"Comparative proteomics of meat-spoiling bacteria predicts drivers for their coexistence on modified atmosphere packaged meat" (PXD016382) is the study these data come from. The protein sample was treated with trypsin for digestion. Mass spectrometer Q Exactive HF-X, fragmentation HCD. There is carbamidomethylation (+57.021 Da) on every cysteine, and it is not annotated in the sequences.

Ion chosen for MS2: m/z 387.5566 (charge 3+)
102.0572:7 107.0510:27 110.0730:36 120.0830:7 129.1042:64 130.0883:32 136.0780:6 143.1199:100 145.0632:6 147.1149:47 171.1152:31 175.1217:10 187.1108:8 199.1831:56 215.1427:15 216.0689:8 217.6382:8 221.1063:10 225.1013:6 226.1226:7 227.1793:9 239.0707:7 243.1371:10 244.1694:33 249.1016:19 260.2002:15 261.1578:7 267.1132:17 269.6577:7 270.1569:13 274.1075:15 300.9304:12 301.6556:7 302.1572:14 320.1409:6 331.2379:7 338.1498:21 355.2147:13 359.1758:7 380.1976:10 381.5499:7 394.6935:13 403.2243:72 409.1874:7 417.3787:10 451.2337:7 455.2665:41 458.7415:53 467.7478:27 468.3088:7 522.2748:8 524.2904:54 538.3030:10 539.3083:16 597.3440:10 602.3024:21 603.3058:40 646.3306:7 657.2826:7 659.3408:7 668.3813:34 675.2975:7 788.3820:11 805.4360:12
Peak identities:
147.1149: y1
260.2002: y2
331.2379: y3
597.3440: y5
668.3813: y6
805.4360: y7
403.2243: y7²⁺
467.7478: y8²⁺
524.2904: y9²⁺
227.1793: b2
451.2337: b8²⁺
129.1042: y1-H2O
130.0883: y1-NH3
458.7415: y8-H2O²⁺
199.1831: a2
381.5499: parent-H2O³⁺
320.1409: EHA-H2O internal
338.1498: EHA internal
380.1976: IEH internal
409.1874: AEHA internal
102.0572: immonium E
110.0730: immonium H
Best hit: IIEHAEHALK (99%)
PTMs: none | Error: +11.2 ppm | Intensity explained: 48% | Cleavages seen: 8 of 9 | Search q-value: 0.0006 | From protein: PRD domain-containing protein (RAK27_14310, A0AAW9K9I7) | Protein positions: 74-83 | Measured neutral mass: 1159.648 Da | Order not shown by the fragments: E6-H7